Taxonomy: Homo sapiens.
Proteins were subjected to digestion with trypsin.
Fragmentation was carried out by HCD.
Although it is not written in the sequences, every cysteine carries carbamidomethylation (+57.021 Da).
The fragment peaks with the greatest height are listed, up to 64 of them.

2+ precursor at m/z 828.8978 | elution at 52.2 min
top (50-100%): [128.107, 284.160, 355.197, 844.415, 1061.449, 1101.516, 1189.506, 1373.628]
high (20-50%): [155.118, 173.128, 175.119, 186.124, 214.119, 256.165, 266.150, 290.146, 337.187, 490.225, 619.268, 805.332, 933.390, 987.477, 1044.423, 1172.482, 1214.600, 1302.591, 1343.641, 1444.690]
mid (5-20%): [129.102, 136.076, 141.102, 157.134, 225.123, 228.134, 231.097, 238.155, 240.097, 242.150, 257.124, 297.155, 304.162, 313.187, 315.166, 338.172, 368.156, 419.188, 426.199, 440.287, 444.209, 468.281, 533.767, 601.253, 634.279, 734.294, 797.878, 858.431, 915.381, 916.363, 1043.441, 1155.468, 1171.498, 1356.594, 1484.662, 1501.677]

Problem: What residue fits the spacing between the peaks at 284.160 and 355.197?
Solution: A gap of 71.037 fits alanine (A), residue mass 71.037.

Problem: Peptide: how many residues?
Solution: The peptide is 14 residues long.

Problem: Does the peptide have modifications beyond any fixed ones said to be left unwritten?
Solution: Yes, it is modified: acetylation on the N-terminus.

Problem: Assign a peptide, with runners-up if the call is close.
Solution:
- (+42.01)-IQALQQQADEAEDR, 99%

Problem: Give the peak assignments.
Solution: 128.107 (a1); 175.119 (y1); 242.150 (internal LQ); 256.165 (a2); 257.124 (internal QQ); 266.150 (b2-18); 284.160 (b2); 290.146 (y2); 313.187 (internal QAL); 337.187 (b3-18); 338.172 (b3-17); 355.197 (b3); 419.188 (y3); 440.287 (a4); 468.281 (b4); 490.225 (y4); 601.253 (y5-18); 619.268 (y5); 734.294 (y6); 805.332 (y7); 915.381 (y8-18); 916.363 (y8-17); 933.390 (y8); 1043.441 (y9-18); 1044.423 (y9-17); 1061.449 (y9); 1171.498 (y10-18); 1172.482 (y10-17); 1189.506 (y10); 1302.591 (y11); 1356.594 (y12-17); 1373.628 (y12); 1484.662 (y13-17); 1501.677 (y13)

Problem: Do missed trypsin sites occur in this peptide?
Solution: Missed cleavages: none.

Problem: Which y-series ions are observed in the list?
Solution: y1, y2, y3, y4, y5, y6, y7, y8, y9, y10, y11, y12 and y13.

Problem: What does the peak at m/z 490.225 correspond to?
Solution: m/z 490.225 is labelled y4, which refers to the last 4 residues (AEDR), charge 1+.

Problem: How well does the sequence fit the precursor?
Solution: Using the theoretical m/z of 828.8948, one obtains an error of +3.6 ppm.